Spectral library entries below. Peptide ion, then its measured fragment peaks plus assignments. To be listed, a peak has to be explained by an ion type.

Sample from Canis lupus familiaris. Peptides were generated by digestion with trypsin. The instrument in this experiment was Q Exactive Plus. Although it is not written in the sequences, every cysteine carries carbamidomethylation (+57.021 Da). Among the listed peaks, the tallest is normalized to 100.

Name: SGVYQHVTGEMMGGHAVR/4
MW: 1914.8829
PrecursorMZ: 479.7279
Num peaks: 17
136.076 85 immonium Y
145.061 15 b2
159.076 12 int(TG)
175.119 48 y1
209.104 11 int(HA)
209.140 21 int(HV-CO)
237.135 16 int(HV)
274.188 17 y2
288.118 10 int(TGE)
345.225 18 y3
482.283 28 y4
539.305 14 y5
596.327 100 y6
727.366 56 y7
858.406 18 y8
1044.476 12 y10
1145.518 33 y11
ID confidence: near certain, 99%

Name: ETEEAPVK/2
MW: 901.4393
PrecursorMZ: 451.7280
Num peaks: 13
70.066 69 immonium P
72.081 31 immonium V
74.061 24 immonium T
84.081 72 immonium K-NH3
102.055 100 a1
147.113 89 y1
203.103 16 a2
213.087 25 b2-H2O
246.180 11 y2
343.234 58 y3
414.271 27 y4
543.318 14 y5
672.357 13 y6
ID confidence: near certain, 99%